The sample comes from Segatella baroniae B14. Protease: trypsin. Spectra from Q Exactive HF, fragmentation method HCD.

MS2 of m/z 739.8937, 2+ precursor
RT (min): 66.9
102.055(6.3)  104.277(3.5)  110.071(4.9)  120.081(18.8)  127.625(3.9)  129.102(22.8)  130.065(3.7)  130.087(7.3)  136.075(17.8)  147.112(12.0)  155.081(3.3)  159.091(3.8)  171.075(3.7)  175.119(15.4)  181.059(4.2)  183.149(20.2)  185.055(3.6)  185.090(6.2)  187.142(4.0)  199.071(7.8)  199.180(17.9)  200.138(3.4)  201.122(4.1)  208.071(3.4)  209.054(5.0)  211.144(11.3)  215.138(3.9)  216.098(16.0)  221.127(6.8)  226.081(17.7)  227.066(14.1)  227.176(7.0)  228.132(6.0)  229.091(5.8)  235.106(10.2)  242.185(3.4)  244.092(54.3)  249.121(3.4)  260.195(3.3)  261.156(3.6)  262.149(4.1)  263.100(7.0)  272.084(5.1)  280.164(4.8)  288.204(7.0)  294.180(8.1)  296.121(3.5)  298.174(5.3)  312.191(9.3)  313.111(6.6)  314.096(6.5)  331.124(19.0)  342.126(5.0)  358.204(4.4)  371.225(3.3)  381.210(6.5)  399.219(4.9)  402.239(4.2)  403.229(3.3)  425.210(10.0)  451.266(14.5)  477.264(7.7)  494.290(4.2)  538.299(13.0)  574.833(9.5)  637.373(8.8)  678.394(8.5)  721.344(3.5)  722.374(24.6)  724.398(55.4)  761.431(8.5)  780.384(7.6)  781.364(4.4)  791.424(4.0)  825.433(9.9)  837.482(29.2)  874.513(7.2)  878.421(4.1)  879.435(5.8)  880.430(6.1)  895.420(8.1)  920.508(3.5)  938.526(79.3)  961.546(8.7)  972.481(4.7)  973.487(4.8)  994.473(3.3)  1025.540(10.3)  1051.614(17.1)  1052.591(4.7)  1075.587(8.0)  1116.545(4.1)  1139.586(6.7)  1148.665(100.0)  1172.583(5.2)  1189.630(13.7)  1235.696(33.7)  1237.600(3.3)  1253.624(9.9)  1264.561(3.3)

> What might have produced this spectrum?
NESPITISVIYSR [very high, 99%]

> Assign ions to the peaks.
m/z 102.055: imm(E)
m/z 136.075: imm(Y)
m/z 175.119: y(1)
m/z 183.149: PI-CO internal
m/z 185.090: SP internal
m/z 187.142: IT-CO internal
m/z 201.122: IS internal
m/z 211.144: PI internal
m/z 215.138: IT internal
m/z 216.098: a(2)
m/z 226.081: b(2)-H2O
m/z 227.066: b(2)-NH3
m/z 244.092: b(2)
m/z 262.149: y(2)
m/z 280.164: SPI-H2O internal
m/z 294.180: PIT-H2O internal
m/z 298.174: SPI internal
m/z 312.191: PIT internal
m/z 313.111: b(3)-H2O
m/z 314.096: b(3)-NH3
m/z 331.124: b(3)
m/z 425.210: y(3)
m/z 538.299: y(4)
m/z 574.833: y(10)^2
m/z 724.398: y(6)
m/z 837.482: y(7)
m/z 938.526: y(8)
m/z 1051.614: y(9)
m/z 1148.665: y(10)
m/z 1235.696: y(11)
Apparently also in the isolation window: LLNNSLM[Oxidation]NIYLR (2+), giving b(2) 227.176, y(2) 288.204, y(3) 451.266, y(5) 678.394, y(6) 825.433, y(8) 1025.540, y(9) 1139.586, y(10) 1253.624